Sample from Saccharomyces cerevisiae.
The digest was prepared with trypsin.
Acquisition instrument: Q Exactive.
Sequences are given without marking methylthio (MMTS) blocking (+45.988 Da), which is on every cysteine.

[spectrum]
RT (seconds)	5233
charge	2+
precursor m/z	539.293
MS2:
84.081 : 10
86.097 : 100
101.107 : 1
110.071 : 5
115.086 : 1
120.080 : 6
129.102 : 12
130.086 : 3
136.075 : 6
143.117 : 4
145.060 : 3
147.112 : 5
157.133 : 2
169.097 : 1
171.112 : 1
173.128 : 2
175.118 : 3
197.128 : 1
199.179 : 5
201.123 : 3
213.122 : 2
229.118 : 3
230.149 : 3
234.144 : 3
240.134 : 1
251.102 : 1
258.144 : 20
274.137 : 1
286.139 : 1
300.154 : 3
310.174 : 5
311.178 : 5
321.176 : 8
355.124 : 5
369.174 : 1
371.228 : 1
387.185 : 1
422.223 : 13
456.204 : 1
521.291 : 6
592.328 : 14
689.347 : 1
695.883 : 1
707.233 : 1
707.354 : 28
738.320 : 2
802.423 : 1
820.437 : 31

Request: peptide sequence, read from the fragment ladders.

Since the precursor at m/z 539.293 has charge 2+, its neutral mass is 1076.571 Da.

Stepping through the y ions from the C-terminus, beginning from water plus a proton (19.018):
y1 147.112: +128.094 = K
y2 234.144: +87.032 = S
y3 321.176: +87.032 = S
y4 422.223: +101.047 = T
y5 521.291: +99.068 = V
y6 592.328: +71.037 = A
y7 707.354: +115.026 = D
y8 820.437: +113.083 = L/I
Last y -> MH+ (whole peptide): 257.14 = a mass that would fit E + K, or R + T

Series: b; read from: N-terminus; start: a proton (1.007):
b2 145.060: +144.053 = a mass that would fit G + S
b3 258.144: +113.084 = L/I
b4 371.228: +113.084 = L/I

So far the sequence reads [144.053 Da]LLDAVTSSK, with masses in place of the unread parts. Leu and Ile weigh the same, so both are written L.

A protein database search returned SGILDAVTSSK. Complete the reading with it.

Gap 144.053 -> SG (144.053)
Peptide mass: 1076.571 Da (calculated).

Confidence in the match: 99%
Fragment ions:
y1 +K 147.112
y2 +S 234.144
y3 +S 321.176
y4 +T 422.223
y5 +V 521.291
y6 +A 592.328
y7 +D 707.354
y8 +L 820.437
b2 +SG 145.060
b3 +I 258.144
b4 +L 371.228
y1-H2O 129.102
y1-NH3 130.086
y7-H2O 689.347
y8-H2O 802.423
b3-H2O 240.134
a3 230.149
internal-GI-CO 143.117
internal-GI 171.112
internal-VT-CO 173.128
internal-VT 201.123
internal-LD 229.118
internal-DAV 286.139
internal-LDA 300.154
internal-DAVT 387.185
imm. K-NH3 84.081
imm. L/I 86.097
imm. K 101.107